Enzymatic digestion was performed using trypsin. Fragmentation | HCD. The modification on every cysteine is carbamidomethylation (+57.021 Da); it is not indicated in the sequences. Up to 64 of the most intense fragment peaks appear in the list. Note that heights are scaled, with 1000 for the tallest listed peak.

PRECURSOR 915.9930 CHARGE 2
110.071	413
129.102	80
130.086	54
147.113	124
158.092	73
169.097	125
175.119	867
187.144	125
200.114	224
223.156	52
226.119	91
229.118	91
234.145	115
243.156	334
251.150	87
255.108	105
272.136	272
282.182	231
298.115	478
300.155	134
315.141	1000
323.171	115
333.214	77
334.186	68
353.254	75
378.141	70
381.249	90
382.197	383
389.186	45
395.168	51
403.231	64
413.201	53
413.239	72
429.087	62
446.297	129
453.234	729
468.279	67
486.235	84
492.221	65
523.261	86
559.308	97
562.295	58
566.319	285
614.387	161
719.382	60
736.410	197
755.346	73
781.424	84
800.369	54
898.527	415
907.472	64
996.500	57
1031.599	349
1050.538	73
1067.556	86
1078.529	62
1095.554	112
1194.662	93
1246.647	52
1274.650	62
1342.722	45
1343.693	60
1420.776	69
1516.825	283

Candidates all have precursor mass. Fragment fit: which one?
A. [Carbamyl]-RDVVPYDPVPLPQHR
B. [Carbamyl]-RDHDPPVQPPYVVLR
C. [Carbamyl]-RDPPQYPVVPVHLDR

Choose C, [Carbamyl]-RDPPQYPVVPVHLDR.

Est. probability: 99%
Peaks accounted for: 110.071: immonium H | 158.092: y1-NH3 | 175.119: y1 | 200.114: b1 | 223.156: int. HL-CO | 226.119: int. PQ | 229.118: int. LD | 251.150: int. HL | 272.136: y2-H2O | 298.115: b2-NH3 | 315.141: b2 | 323.171: int. PPQ | 334.186: int. PVH | 395.168: b3-NH3 | 403.231: y3 | 486.235: int. PPQY | 492.221: b4-NH3 | 523.261: y4-NH3 | 562.295: int. PVHLD | 719.382: y6-NH3 | 736.410: y6 | 800.369: b6 | 907.472: precursor-NH3++ | 1031.599: y9 | 1067.556: a9 | 1078.529: b9-NH3 | 1095.554: b9 | 1194.662: y10 | 1274.650: b11-NH3 | 1516.825: y13